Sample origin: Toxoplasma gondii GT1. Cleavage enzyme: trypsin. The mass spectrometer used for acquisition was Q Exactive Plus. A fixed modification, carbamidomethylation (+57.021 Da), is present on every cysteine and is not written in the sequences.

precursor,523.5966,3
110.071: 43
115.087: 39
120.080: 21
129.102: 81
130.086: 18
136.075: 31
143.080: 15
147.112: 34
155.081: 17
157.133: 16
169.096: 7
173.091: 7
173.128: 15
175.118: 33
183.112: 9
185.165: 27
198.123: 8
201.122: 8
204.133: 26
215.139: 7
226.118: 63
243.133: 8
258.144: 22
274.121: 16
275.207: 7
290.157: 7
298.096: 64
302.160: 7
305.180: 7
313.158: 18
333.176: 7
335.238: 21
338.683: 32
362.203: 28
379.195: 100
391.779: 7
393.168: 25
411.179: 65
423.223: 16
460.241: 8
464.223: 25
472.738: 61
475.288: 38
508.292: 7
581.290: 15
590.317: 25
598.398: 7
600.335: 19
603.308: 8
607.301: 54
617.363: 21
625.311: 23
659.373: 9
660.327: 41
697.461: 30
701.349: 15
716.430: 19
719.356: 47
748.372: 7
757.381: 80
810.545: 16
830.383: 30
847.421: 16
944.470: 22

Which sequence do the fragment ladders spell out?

With m/z 523.5966 and charge 3+, the precursor has a neutral mass of 1567.768 Da.

y series, C-terminal residue first, counted from water plus a proton (19.018):
y1 147.112: +128.094 = K
y2 204.133: +57.021 = G
y3 305.180: +101.047 = T
y4 362.203: +57.023 = G
y5 475.288: +113.085 = L/I
y6 590.317: +115.029 = D
y7 719.356: +129.039 = E
y8 847.421: +128.065 = Q
y9 944.470: +97.049 = P
From the last y ion to the whole peptide (MH+): 624.31 = a stretch of undetermined residues

The b ions, taken from the N-terminus, build up from a proton (1.007):
b2 298.096: +297.089 = a gap, perhaps C(+57.02) + H
b3 411.179: +113.083 = L/I
b5 625.311: +214.132 = a gap, perhaps L/I + T

So far the sequence reads <gap 297.089>L<gap 214.132>PQEDLGTGK, with masses in place of the unread parts. L = Leu or Ile.

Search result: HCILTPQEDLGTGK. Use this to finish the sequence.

- HC[+57.0215]: calculated 297.090, observed 297.089
- LT: calculated 214.132, observed 214.132
The peptide's calculated mass is 1567.766 Da.

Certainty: 0.99
Ion assignments: {"immonium H": 110.071, "y1-H2O": 129.102, "y1-NH3": 130.086, "y1": 147.112, "y4-NH3++": 173.091, "internal-PQ-CO": 198.123, "y2": 204.133, "internal-LT": 215.139, "internal-PQ": 226.118, "internal-CI": 274.121, "b2": 298.096, "y3": 305.180, "b5++": 313.158, "y4": 362.203, "b3-H2O": 393.168, "b3": 411.179, "y9-NH3++": 464.223, "y9++": 472.738, "y5": 475.288, "y6": 590.317, "b5-H2O": 607.301, "b5": 625.311, "y7-H2O": 701.349, "y7": 719.356, "y8-NH3": 830.383, "y8": 847.421, "y9": 944.470}